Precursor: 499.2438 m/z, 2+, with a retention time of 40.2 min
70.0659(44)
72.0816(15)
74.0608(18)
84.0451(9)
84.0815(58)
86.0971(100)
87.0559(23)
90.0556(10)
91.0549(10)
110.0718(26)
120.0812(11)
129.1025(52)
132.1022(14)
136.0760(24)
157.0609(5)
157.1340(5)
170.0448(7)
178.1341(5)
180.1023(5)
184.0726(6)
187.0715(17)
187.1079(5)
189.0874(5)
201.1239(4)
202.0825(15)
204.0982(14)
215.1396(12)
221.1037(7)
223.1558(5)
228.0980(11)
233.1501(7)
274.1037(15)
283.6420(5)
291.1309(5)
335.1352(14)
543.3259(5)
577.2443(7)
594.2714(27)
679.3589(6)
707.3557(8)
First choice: KMNGYISNA
Probability: 99%
Elemental formula: C42H68N12O14S
Mass error: +3.2 ppm
Intensity explained: 51%
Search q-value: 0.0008
From protein: DNA mismatch repair protein Mlh1 (MLH1, P40692)
Location: 241-249
Assignments:
y1 90.0556
y2 204.0982
y3 291.1309
b5 594.2714
b6 707.3557
y2-NH3 187.0715
y3-NH3 274.1037
b5-NH3 577.2443
a6 679.3589
internal NGY 335.1352
immonium K-NH3 84.0815
immonium L/I 86.0971
immonium N 87.0559
immonium Y 136.0760

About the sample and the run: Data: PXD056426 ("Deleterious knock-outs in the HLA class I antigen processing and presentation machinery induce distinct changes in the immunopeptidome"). The sample was taken from Homo sapiens. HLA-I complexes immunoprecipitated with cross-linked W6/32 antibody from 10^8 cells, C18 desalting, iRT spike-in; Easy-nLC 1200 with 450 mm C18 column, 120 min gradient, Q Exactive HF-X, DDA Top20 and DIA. Experimental condition: strain: HAP1; material: cultured cells; extract: HLA class I immunopeptides (W6/32 immunoprecipitation). The analysis was done without digesting the sample with a protease. Fragmentation used: HCD.